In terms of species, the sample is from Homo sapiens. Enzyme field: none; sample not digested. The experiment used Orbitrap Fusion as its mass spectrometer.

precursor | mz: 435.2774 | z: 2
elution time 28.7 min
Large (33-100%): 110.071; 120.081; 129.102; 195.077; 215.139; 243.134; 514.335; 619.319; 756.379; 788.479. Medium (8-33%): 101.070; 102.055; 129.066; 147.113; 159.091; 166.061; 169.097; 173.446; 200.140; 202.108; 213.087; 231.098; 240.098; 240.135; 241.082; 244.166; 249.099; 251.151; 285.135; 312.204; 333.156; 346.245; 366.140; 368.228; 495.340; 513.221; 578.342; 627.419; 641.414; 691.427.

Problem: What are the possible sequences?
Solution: LELPAAKK 0.98

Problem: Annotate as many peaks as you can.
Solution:
  102.055 imm(E)
  129.102 y1-H2O
  147.113 y1
  215.139 a2
  243.134 b2
  346.245 y3
  514.335 y5
  627.419 y6

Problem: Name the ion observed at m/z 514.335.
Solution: m/z 514.335 is assigned as y5, that is, the last 5 residues (PAAKK), charge 1+.